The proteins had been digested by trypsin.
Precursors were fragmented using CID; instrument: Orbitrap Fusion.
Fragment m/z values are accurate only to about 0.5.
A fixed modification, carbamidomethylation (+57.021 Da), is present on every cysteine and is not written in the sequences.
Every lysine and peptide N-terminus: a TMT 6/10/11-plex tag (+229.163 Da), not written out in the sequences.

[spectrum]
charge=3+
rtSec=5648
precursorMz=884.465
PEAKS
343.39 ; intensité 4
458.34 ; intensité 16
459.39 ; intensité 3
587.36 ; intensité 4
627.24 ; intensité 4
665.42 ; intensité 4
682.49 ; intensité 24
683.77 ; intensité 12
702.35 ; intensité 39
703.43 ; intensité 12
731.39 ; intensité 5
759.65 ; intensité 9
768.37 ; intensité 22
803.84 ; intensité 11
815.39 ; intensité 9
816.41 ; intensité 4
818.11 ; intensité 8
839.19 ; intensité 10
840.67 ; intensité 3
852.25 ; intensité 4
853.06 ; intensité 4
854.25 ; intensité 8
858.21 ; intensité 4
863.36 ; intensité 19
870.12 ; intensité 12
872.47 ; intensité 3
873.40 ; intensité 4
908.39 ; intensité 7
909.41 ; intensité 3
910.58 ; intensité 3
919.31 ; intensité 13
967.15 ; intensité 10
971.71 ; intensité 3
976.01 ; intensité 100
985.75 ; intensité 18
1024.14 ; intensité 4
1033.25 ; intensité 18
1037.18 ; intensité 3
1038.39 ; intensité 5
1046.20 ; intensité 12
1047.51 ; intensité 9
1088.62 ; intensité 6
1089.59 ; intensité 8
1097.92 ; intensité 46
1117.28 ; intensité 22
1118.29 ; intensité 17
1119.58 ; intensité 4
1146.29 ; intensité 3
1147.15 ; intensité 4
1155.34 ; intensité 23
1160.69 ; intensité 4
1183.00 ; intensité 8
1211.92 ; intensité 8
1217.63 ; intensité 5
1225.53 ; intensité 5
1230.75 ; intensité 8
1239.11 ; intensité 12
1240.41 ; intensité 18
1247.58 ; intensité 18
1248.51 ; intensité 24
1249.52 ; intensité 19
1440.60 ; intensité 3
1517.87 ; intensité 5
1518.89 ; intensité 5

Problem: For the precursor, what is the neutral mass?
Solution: The neutral mass is 2650.373 Da, from (m/z − 1.00728) × 3.

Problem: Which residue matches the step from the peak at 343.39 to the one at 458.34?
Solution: Delta = 114.95; match: aspartate (D) (residue mass 115.03).

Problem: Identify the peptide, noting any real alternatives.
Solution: LDEDLCAAPANGGNVSRPPVTLR (confident)

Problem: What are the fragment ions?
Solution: {"b1": 343.39, "b2": 458.34, "b2 isotope": 459.39, "b3": 587.36, "y6-NH3": 665.42, "y6": 682.49, "y13^2": 683.77, "b4": 702.35, "b4 isotope": 703.43, "y15^2": 768.37, "y16^2": 803.84, "b5": 815.39, "b5 isotope": 816.41, "y17^2": 839.19, "y18^2": 919.31, "y19^2": 976.01, "b17^2": 985.75, "y20-H2O^2": 1024.14, "y20^2": 1033.25, "y21-H2O^2": 1088.62, "y21^2": 1097.92, "y22^2": 1155.34, "b21^2": 1183.00, "b22^2": 1239.11, "y15-NH3": 1517.87, "y15-NH3 isotope": 1518.89}